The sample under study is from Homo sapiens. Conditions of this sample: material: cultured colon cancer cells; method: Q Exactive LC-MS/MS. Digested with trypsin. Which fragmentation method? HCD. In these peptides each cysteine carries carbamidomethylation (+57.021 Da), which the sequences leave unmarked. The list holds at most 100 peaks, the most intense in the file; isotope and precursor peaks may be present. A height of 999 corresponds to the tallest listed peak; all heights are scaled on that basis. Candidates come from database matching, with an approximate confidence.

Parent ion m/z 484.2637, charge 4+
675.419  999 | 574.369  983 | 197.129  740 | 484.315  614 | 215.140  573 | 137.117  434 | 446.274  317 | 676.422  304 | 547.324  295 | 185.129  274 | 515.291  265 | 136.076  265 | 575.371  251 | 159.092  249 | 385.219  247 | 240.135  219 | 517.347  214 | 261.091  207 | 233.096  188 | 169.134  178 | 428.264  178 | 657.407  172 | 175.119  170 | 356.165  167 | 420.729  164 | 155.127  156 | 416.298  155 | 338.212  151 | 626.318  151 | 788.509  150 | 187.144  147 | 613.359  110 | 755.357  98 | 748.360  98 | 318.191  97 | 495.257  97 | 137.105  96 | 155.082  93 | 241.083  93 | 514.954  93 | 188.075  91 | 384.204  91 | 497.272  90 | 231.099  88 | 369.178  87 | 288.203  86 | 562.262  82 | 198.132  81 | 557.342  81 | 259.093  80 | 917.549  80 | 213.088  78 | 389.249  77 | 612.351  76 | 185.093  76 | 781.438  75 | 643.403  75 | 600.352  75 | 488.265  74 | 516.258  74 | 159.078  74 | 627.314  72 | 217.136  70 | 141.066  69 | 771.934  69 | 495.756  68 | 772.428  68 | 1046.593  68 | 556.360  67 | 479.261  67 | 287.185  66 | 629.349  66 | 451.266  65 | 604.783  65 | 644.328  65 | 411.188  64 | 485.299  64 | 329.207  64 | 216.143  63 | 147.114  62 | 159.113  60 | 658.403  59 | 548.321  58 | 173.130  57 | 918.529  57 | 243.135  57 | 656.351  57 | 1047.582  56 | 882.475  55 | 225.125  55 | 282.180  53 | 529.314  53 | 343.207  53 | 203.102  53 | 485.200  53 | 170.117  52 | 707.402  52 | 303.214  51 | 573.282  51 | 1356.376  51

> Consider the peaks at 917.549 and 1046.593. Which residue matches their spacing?
Gap of 129.044 observed, consistent with residue mass 129.043 for glutamate (E).

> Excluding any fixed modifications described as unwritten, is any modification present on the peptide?
No, none to report.

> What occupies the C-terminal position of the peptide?
K = lysine.

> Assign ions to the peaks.
y1 at 147.114 | a2 at 215.140 | a2 13C at 216.143 | b2-H2O at 225.125 | b2 at 243.135 | y2 at 303.214 | y6-H2O++ at 329.207 | y6++ at 338.212 | b3-H2O at 356.165 | y3 at 416.298 | internal GTLR at 428.264 | y9-NH3++ at 515.291 | y4 at 517.347 | y5-H2O at 556.360 | y5-NH3 at 557.342 | y5 at 574.369 | y5 13C at 575.371 | y6-H2O at 657.407 | y6 at 675.419 | y6 13C at 676.422 | y12-H2O++ at 707.402 | y13-H2O++ at 771.934 | y7 at 788.509 | y8 at 917.549 | y9 at 1046.593

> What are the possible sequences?
ELMEEKKEEITGTLRK (confidence 99%)

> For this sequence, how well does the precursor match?
Theoretical m/z 484.2620; mass error +3.4 ppm.

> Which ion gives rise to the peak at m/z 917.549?
m/z 917.549: y8, the last 8 residues (EITGTLRK), charge 1+.

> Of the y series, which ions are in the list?
y1, y2, y3, y4, y5, y6, y7, y8 and y9.